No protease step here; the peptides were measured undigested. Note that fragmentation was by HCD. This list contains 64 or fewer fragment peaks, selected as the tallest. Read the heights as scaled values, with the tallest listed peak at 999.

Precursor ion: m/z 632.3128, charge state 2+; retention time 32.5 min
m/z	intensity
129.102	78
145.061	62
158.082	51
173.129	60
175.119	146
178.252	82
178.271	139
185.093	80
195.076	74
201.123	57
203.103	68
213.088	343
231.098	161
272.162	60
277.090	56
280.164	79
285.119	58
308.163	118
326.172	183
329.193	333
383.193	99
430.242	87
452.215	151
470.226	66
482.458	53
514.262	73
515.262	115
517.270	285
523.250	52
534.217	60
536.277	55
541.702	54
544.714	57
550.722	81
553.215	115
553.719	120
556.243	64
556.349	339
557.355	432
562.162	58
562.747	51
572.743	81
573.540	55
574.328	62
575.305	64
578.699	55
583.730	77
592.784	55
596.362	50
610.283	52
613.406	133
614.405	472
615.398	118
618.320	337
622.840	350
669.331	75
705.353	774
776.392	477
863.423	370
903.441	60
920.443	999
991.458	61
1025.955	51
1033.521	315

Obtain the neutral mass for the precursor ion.
Result 1262.611 Da; calc: (m/z − 1.00728) × 2.

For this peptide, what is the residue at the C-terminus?
Arginine, symbol R.

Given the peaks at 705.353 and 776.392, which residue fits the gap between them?
For a gap of 71.039, the match is alanine (A), with residue mass 71.037.

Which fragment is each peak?
175.119 = y1+ | 329.193 = y3+ | 430.242 = y4+ | 517.270 = y5+ | 618.320 = y6+ | 705.353 = y7+ | 776.392 = y8+ | 863.423 = y9+ | 920.443 = y10+ | 1033.521 = y11+ | 231.098 = b2+ | 452.215 = y10-NH3++ | 213.088 = b2-H2O+ | 326.172 = b3-H2O+ | 383.193 = b4-H2O+ | 470.226 = b5-H2O+ | 203.103 = a2+ | 145.061 = internal GS | 272.162 = internal TLG

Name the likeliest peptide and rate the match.
ETLGSASTSTPGR
Estimated confidence: near certain, 99%

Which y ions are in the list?
y1, y3, y4, y5, y6, y7, y8, y9, y10 and y11.